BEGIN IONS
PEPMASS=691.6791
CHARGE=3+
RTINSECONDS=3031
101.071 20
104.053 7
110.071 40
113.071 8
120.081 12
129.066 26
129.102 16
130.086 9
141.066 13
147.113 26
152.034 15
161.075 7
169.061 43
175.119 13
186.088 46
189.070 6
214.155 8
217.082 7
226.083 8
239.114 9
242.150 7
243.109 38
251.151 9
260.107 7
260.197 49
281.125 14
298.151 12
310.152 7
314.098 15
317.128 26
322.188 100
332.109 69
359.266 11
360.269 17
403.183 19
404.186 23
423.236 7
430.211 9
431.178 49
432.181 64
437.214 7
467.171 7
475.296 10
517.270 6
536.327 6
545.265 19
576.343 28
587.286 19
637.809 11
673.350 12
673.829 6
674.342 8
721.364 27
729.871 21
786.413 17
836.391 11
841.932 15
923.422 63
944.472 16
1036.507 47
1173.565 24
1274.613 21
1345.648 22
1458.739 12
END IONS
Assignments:
  101.071 imm. Q
  104.053 imm. M
  110.071 imm. H
  120.081 imm. F
  161.075 internal-GM-CO
  169.061 b2-NH3
  175.119 y1
  186.088 b2
  189.070 internal-GM
  214.155 internal-QI-CO
  226.083 b3-NH3
  239.114 internal-TH
  242.150 internal-QI
  243.109 b3
  251.151 internal-HL
  260.107 internal-MQ
  310.152 internal-ATH
  317.128 internal-QGM
  322.188 y2
  423.236 internal-LATH
  430.211 internal-GMQI
  437.214 y3
  587.286 y10^2
  637.809 y11^2
  721.364 y6
  729.871 y13^2
  786.413 y14^2
  836.391 y7
  841.932 y15-NH3^2
  923.422 y8
  944.472 y17^2
  1036.507 y9
  1173.565 y10
  1274.613 y11
  1345.648 y12
  1458.739 y13
Candidates:
1. GQGMQILATHLSDNAVDFR, 99%
Mods: none; Elemental formula: C88H141N27O29S; Calculated mass: 2072.0109 Da; Precursor error: +2.2 ppm; Share of listed intensity explained: 57%; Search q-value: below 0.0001; Residues whose order the peaks leave open: G1-Q2, M4-Q5, N14-V16

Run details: The proteins had been digested by trypsin. The spectra were recorded with HCD fragmentation.